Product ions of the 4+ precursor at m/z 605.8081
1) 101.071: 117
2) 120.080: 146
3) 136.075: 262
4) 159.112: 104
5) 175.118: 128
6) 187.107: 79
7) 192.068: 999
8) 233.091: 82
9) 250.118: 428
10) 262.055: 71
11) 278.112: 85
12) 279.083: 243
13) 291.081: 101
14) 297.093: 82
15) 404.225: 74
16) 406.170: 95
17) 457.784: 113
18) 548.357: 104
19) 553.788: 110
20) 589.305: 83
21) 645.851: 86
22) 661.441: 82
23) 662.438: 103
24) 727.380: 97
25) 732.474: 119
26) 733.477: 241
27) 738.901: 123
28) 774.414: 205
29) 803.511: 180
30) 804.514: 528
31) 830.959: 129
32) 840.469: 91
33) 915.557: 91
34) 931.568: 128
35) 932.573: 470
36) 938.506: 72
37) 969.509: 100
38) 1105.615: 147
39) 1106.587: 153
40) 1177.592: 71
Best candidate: VSDNESQLASVLAHEISHVTQR
Chance of being right: 99%
Theoretical neutral mass: 2419.2092 Da; Precursor error: -2.4 ppm; Bonds covered: 13 of 21; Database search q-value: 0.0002; Order not shown by the fragments: V1-S2, D3-E5, S6-Q7, S10-V11, S17-V19, T20-Q21
Matched peaks: 101.071 is imm(Q), 159.112 is a2, 175.118 is y1, 187.107 is b2, 404.225 is y3, 553.788 is y9²⁺, 589.305 is y10²⁺, 645.851 is y11²⁺, 727.380 is y6, 738.901 is y13²⁺, 774.414 is y14²⁺, 830.959 is y15²⁺, 840.469 is y7, 938.506 is y17²⁺, 969.509 is y8, 1177.592 is y10
Likely also present: NYQAALFILR (2+, m/z 604.84): 278.112 is b2, 406.170 is b3, 548.357 is y4, 661.441 is y5, 732.474 is y6, 803.511 is y7, 931.568 is y8

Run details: The peptides result from digestion with trypsin. What were the spectra measured on? Q Exactive HF.